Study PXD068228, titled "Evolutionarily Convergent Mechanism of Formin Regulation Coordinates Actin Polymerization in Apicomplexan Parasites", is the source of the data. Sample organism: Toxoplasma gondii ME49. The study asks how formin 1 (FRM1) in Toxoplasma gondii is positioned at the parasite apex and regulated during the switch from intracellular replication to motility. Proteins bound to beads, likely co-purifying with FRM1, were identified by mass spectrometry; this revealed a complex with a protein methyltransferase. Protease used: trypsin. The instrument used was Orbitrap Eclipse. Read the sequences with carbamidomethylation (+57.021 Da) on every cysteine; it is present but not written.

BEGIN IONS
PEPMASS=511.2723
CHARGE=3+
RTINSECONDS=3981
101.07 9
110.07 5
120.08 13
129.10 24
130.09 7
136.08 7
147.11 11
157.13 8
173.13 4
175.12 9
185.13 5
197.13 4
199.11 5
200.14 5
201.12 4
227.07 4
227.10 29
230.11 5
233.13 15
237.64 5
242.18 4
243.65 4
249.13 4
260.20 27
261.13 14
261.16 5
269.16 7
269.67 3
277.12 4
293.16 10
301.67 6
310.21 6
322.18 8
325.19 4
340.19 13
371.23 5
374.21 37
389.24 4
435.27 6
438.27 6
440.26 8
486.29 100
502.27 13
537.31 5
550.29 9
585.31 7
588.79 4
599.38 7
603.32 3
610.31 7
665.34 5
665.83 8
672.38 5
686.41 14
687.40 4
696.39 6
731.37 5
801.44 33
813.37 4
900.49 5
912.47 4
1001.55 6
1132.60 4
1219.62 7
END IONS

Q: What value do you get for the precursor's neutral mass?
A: 1530.795 Da, from (m/z − 1.00728) × 3.

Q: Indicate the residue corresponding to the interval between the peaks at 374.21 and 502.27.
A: Subtraction gives 128.06, which matches the residue mass of glutamine (Q) (128.06).

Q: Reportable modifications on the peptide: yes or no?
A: Yes, record oxidation on M1.

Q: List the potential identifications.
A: M[Oxidation]LIQTQDSIPEIK - 0.99

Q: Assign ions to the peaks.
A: imm(Q) 101.07, y1-H2O 129.10, y1-NH3 130.09, y1 147.11, int. SI-CO 173.13, b2-CH4SO 197.13, int. PE-CO 199.11, int. SI 201.12, int. PE 227.10, int. QT 230.11, a2 233.13, y2-H2O 242.18, y4++ 243.65, y2 260.20, b2 261.13, b3-CH4SO 310.21, int. IPE 340.19, y3-H2O 371.23, b3 374.21, y3 389.24, y4 486.29, b4 502.27, b5-H2O 585.31, y5 599.38, b5 603.32, y6 686.41, b6 731.37, y7 801.44, y8-NH3 912.47

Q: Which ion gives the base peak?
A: The peak at m/z 486.29 comes from y4, that is, the last 4 residues (PEIK), charge 1+.

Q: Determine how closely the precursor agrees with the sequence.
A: We calculate m/z 511.2727, so the error is -0.8 ppm.

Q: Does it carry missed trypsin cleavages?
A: None present.

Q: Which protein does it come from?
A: ADP/ATP translocase (TGME49_249900, A0A125YLS6), residues 50 to 62.